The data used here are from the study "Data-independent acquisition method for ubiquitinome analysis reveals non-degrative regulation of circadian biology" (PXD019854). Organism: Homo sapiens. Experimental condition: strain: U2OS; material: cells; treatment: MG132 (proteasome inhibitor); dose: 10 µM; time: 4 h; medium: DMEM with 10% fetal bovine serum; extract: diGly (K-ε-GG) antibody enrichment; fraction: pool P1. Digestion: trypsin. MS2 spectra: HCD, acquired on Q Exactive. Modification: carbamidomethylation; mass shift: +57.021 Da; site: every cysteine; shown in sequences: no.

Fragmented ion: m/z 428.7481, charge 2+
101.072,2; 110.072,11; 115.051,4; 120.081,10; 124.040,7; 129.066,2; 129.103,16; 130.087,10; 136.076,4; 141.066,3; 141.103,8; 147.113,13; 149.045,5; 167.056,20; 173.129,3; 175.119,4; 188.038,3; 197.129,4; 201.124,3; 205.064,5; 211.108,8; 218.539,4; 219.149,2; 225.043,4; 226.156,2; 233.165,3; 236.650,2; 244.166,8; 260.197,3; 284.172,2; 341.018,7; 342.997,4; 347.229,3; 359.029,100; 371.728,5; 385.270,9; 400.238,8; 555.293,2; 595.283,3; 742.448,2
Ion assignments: 147.11 y1; 211.11 b2; 129.10 y1-H2O; 130.09 y1-NH3; 101.07 imm Q
ID: (pyro)-QVGKEKGK - leaning, 65%